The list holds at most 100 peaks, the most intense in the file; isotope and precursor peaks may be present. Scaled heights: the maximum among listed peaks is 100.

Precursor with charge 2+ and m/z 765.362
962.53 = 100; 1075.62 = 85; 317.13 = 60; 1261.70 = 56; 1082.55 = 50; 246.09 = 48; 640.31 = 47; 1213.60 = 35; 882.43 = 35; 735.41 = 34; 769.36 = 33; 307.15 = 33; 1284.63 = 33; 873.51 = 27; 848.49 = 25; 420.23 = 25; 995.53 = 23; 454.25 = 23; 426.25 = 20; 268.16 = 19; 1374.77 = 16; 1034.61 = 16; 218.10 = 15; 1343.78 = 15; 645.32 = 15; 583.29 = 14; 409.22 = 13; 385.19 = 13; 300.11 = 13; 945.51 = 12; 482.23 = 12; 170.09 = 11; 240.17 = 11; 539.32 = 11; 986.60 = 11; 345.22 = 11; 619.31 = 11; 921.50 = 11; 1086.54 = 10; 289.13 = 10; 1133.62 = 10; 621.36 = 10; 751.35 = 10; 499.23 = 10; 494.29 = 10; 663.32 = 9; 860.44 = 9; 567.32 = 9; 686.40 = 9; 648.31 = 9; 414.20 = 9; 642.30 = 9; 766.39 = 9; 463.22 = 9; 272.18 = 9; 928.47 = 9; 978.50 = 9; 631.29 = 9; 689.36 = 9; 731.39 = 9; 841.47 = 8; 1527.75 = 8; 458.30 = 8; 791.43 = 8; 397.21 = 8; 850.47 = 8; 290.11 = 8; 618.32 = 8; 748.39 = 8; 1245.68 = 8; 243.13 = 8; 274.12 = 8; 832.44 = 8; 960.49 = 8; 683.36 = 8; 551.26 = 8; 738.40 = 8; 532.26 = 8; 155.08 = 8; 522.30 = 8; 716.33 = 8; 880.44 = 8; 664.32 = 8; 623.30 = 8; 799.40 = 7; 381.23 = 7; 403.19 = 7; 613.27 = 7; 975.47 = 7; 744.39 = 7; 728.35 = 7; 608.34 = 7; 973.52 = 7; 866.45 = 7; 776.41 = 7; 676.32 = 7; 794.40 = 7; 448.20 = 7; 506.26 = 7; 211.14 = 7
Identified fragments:
307.15 → y2
420.23 → y3
583.29 → y4
640.31 → y5
769.36 → y6
385.19 → y6++
882.43 → y7
995.53 → y8
1082.55 → y9
1213.60 → y10
1284.63 → y11
246.09 → b2
317.13 → b3
290.11 → y2-NH3
751.35 → y6-H2O
978.50 → y8-NH3
218.10 → a2
289.13 → a3
463.22 → int LEGY
Match: NMAMSLLEGYLC[Carbamidomethyl]K
Estimated probability: 99%
Calculated monoisotopic mass: 1528.7088 Da
Share of listed intensity explained: 33%
Backbone bonds with an ion: 10 of 12
Protein match: UDP-glucuronosyltransferase (UGT1A1, A0A671XNX3)
Order not fixed by the main ion series: N1-M2, C12-K13

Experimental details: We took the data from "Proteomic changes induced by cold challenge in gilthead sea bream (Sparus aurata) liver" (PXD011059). Origin (species): Sparus aurata. The sample: material: liver (pool of three fish); time: t1 (end of 4-week cooling to 11 °C); medium: experimental feed formulation; setting: recirculating aquaculture system tanks; extract: urea/thiourea/CHAPS protein extract, filter-aided tryptic digest. Peptides were generated by digestion with trypsin. Acquired on Q-Tof Ultima.